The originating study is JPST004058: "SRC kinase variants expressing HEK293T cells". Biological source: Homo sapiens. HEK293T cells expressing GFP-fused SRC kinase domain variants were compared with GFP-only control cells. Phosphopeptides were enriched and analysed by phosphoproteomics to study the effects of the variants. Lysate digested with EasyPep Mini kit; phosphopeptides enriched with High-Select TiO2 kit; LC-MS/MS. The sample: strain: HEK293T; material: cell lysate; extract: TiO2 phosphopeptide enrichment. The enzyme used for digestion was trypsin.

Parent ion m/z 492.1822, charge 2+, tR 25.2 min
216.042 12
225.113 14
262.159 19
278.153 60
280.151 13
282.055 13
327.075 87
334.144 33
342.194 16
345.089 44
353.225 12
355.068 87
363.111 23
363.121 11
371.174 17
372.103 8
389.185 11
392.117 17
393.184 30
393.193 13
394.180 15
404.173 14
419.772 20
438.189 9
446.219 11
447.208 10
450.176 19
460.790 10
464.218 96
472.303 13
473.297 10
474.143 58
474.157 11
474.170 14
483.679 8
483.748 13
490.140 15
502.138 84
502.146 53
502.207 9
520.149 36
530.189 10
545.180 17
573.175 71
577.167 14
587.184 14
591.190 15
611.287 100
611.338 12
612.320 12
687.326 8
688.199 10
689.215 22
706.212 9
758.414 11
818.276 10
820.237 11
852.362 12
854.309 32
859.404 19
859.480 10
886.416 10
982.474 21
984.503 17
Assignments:
  278.153 y2
  393.184 y3
  464.218 y4
  611.287 y5
  854.309 y6
  520.149 b3
  591.190 b4
  706.212 b5
  355.068 b2-H2O
  502.138 b3-H2O
  573.175 b4-H2O
  688.199 b5-H2O
  345.089 a2
  577.167 internal Y[Phospho]FAD
  216.042 imm. Y(ph)
Putative peptide: EY[Phospho]FADMK (confident)
Mods: phosphorylation on Y2
Share of listed intensity explained: 46%
Cleavages seen: 5 of 6
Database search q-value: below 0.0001
From protein: DNA topoisomerase 2-alpha (TOP2A, P11388)
Precursor neutral mass: 982.350 Da
Order not fixed by the main ion series: M6-K7